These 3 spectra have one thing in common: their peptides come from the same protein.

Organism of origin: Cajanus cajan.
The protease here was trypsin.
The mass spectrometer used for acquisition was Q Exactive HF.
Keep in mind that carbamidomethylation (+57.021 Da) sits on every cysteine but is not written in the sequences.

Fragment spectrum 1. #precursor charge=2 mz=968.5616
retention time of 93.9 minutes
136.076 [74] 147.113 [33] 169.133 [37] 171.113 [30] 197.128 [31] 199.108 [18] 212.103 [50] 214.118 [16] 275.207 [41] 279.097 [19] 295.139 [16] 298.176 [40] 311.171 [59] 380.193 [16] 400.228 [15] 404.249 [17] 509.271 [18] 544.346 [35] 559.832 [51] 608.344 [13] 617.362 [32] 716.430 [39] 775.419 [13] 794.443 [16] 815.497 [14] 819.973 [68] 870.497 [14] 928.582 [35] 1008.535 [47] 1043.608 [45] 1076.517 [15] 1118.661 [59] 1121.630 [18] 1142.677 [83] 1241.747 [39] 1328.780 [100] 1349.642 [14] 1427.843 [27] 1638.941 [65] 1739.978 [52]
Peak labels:
y1: 147.113
y2: 275.207
y3: 404.249
y5: 617.362
y6: 716.430
y7: 815.497
y8: 928.582
y9: 1043.608
y10: 1142.677
y11: 1241.747
y12: 1328.780
y13: 1427.843
y15: 1638.941
y15^2: 819.973
y16: 1739.978
y16^2: 870.497
b2: 197.128
b3: 298.176
b5: 509.271
b6: 608.344
b8: 794.443
b10: 1008.535
a2: 169.133
int(PT-28): 171.113
int(PT): 199.108
int(PN): 212.103
int(NV): 214.118
int(PNV): 311.171
What it could be: {"VPTPNVSVVDLVVNVEKK": "firm, 99%"}

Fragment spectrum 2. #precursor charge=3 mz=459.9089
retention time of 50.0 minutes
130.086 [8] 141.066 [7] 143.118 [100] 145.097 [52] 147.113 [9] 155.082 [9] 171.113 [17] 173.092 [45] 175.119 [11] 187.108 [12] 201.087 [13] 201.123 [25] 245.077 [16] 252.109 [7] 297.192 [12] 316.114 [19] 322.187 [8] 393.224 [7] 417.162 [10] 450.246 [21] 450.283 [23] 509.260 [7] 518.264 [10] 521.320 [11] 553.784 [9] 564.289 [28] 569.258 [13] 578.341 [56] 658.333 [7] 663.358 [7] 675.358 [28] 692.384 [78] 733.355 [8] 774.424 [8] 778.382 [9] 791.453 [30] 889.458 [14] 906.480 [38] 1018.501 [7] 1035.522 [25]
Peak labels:
y1: 147.113
y3: 450.283
y4: 521.320
y5: 578.341
y6: 692.384
y7: 791.453
y8: 906.480
y9: 1035.522
y9^2: 518.264
y10^2: 553.784
b2: 171.113
y1-17: 130.086
y6-17: 675.358
y7-17: 774.424
y8-17: 889.458
y9-17: 1018.501
y9-18^2: 509.260
b6-18: 569.258
a2: 143.118
int(TA-28): 145.097
int(TA-18): 155.082
int(TA): 173.092
int(AE): 201.087
int(ED): 245.077
int(AED): 316.114
int(TAED): 417.162
What it could be: {"GLTAEDVNGAFRK": "firm, 99%"}

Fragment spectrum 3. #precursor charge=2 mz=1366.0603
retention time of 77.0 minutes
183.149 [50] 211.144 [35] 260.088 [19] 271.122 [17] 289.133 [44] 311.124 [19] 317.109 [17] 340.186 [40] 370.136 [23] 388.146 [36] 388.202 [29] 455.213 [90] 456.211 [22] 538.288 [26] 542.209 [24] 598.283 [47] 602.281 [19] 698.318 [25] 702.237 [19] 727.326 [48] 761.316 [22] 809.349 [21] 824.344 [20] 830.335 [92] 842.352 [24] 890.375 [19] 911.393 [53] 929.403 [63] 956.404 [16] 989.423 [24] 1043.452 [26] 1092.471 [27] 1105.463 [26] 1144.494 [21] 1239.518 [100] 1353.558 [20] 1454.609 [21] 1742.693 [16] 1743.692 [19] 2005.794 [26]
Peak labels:
y2: 311.124
y4: 538.288
y5: 698.318
y7: 956.404
y10: 1239.518
y11: 1353.558
y12: 1454.609
y14: 1742.693
b5: 388.146
b7: 598.283
b8: 727.326
b9: 842.352
b10: 989.423
y6-18: 809.349
b5-18: 370.136
b9-18: 824.344
int(SGD): 260.088
int(GSGD): 317.109
int(PLE): 340.186
int(CKV): 388.202
int(DPLE): 455.213
int(PADEE): 542.209
int(PLEDF): 602.281
int(PADEEC): 702.237
y14 13C: 1743.692
What it could be: {"AGSGDPLEDFCQTNPADEECKVYE": "firm, 99%"}

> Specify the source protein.
Glyceraldehyde-3-phosphate dehydrogenase (KK1_019487, A0A151TCW6).

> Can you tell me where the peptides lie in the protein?
VPTPNVSVVDLVVNVEKK (315-332), GLTAEDVNGAFRK (333-345), AGSGDPLEDFCQTNPADEECKVYE (422-445).

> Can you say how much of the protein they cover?
55 of 445 amino acid residues (12%).